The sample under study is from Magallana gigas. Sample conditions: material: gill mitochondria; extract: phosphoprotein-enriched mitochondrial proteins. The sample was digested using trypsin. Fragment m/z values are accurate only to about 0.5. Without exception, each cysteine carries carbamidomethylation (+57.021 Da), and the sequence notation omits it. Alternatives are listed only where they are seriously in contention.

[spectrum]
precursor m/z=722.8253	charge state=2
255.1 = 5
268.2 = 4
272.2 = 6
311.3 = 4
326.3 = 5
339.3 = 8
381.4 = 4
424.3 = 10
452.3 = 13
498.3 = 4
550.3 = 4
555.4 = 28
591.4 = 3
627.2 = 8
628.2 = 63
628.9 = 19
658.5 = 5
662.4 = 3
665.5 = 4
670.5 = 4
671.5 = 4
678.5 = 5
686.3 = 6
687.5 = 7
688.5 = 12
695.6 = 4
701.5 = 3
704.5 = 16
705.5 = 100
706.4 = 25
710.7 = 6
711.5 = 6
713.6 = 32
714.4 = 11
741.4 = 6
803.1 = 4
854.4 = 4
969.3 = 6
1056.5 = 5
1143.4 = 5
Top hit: ATESSDLNTESYK
Est. probability: 99%
Modifications: none | Chemical formula: C59H93N15O27 | Precursor error: -0.3 ppm | Share of listed intensity explained: 21% | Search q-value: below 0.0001 | Observed mass: 1443.636 Da | Order taken from the database: T2-E3, T9-K13
Annotation:
591.4: b6
627.2: y5
686.3: b7-H2O
687.5: y12 2+
704.5: b7
713.6: precursor-H2O 2+
741.4: y6
854.4: y7
969.3: y8
1056.5: y9
1143.4: y10